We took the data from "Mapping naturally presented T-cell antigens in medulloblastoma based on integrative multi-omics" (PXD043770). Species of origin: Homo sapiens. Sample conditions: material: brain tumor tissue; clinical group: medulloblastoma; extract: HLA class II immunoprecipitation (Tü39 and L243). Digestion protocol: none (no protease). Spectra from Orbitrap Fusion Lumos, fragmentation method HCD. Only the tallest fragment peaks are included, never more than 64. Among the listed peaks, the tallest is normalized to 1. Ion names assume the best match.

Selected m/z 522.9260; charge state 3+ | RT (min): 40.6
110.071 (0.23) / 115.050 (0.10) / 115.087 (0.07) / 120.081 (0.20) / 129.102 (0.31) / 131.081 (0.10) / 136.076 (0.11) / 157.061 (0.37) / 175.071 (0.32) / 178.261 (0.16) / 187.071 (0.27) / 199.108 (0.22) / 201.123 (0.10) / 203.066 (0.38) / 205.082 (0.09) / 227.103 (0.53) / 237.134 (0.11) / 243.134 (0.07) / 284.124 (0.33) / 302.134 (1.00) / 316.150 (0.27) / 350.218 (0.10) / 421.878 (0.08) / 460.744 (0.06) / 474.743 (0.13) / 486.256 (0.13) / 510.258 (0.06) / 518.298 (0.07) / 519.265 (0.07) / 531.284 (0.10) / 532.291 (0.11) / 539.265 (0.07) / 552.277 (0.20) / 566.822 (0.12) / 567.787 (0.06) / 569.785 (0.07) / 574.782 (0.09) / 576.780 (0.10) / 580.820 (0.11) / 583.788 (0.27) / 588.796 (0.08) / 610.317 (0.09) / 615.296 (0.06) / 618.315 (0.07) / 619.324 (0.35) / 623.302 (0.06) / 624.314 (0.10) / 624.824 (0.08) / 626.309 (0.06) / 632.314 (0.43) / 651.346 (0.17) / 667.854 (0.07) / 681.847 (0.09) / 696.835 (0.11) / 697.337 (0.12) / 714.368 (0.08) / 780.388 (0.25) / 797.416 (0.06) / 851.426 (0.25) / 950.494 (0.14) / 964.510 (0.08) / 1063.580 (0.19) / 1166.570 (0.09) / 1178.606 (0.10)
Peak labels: 205.082: y2 +EG, 302.134: y3 +P, 576.780: y10^2+, 626.309: y11^2+ +V, 203.066: b2 +SD, 316.150: b3 +I, 552.277: b5 +VH, 651.346: b6 +V, 780.388: b7 +E, 519.265: b9^2+ +KE, 1166.570: b10 +E, 583.788: b10^2+, 681.847: b12^2+ +VP, 187.071: y2-18, 284.124: y3-18, 510.258: b9-18^2+, 574.782: b10-18^2+, 624.314: b11-18^2+, 175.071: a2, 199.108: int PE-28, 227.103: int PE, 237.134: int VH, 350.218: int IVH, 486.256: int VEKE, 110.071: H immonium
Shortlist: {"SDIVHVEKEEVPEG": "very strong, 99%"}
Chemical formula: C67H107N17O26; Calculated monoisotopic mass: 1565.7573 Da; Explained intensity: 53%; Source protein: Bcl-2-like protein 13 (BCL2L13, Q9BXK5); Taxon: Homo sapiens; Residues whose order the peaks leave open: S1-D2, K8-E9, E13-G14